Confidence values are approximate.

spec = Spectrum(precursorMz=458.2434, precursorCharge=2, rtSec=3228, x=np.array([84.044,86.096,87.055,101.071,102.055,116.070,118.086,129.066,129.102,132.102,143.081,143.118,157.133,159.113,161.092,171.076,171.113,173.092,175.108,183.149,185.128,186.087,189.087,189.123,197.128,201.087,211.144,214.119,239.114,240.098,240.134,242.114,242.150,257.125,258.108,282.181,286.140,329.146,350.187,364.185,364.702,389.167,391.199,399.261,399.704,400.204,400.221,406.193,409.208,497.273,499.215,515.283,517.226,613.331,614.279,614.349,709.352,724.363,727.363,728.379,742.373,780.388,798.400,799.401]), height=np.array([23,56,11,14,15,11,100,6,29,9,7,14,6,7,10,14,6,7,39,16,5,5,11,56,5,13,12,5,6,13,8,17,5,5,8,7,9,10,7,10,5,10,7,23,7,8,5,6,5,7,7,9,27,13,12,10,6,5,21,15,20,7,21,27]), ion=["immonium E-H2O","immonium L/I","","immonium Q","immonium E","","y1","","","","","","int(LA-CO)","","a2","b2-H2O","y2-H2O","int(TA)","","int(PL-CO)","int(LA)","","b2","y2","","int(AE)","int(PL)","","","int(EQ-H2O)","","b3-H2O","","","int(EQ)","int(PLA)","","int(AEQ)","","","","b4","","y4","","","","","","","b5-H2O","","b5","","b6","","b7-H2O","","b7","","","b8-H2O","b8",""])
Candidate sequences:
  STAEQPLAV (confident)
Modified residues: none
Precursor mass error: +1.5 ppm
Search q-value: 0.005
Protein: Transforming growth factor-beta receptor-associated protein 1 (TGFBRAP1, Q8WUH2)
Position in protein: 165-173
Residues whose order the peaks leave open: S1-T2, A3-E4

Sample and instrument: Origin (species): Homo sapiens. Sample details: run type: fraction series; strain: SK-N-MC expressing HLA-A*02:01; material: cells; health: Ewing sarcoma; treatment: interferon gamma; dose: 100 IU/mL; time: 24 h; extract: HLA class I peptides (bb7.2 immunoprecipitation); fraction: 4. The peptides were not produced by a protease digestion step. Instrument and fragmentation method: Orbitrap Fusion, HCD.